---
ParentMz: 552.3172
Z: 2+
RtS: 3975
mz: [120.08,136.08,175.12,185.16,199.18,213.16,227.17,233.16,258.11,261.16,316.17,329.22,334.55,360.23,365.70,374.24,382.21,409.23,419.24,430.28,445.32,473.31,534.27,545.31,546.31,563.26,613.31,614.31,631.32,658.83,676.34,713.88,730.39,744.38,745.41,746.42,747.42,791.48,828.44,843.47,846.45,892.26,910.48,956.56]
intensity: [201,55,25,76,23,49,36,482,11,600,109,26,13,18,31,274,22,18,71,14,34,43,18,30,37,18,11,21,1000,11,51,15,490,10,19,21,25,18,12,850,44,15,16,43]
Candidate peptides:
- FLIVPDMLR, probability 99%
Modifications: none; Calculated mass: 1102.6209 Da; Mass error: -0.9 ppm; Bond coverage: 7 of 8; Species: Schizosaccharomyces pombe; Neutral mass: 1102.620 Da; Stretches of unproven order: M7-L8
Ions assigned: 120.08 is Imm-F, 175.12 is y1+, 185.16 is internal-IV-CO, 199.18 is internal-LI-CO, 213.16 is internal-IV, 227.17 is internal-LI, 233.16 is a2+, 261.16 is b2+, 316.17 is y5++, 365.70 is y6++, 374.24 is b3+, 419.24 is y3+, 445.32 is a4+, 473.31 is b4+, 534.27 is y4+, 613.31 is y5-H2O+, 631.32 is y5+, 730.39 is y6+, 843.47 is y7+, 956.56 is y8+

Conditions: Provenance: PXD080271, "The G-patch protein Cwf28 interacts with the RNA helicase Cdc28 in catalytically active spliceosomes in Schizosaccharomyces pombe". Source species: Schizosaccharomyces pombe. The study asks which proteins associate with the essential fission yeast G-patch protein Cwf28, to place it within the spliceosome. Native Cwf28-containing complexes were isolated by tandem affinity purification from a TAP-tagged strain and identified by LC-MS/MS. Two biological replicates were each measured in technical duplicate, with no control pulldown. Recorded for this sample: strain: h- cwf28-TAP::KanMX4; genotype: Cwf28 C-terminally TAP-tagged; material: tandem affinity purification eluate from cells; treatment: bait: Cwf28-TAP; medium: YE + 5S, 32 °C; extract: tandem affinity purification, tryptic digest. Protein digestion was performed with trypsin. Instrument: LTQ Orbitrap Elite, HCD.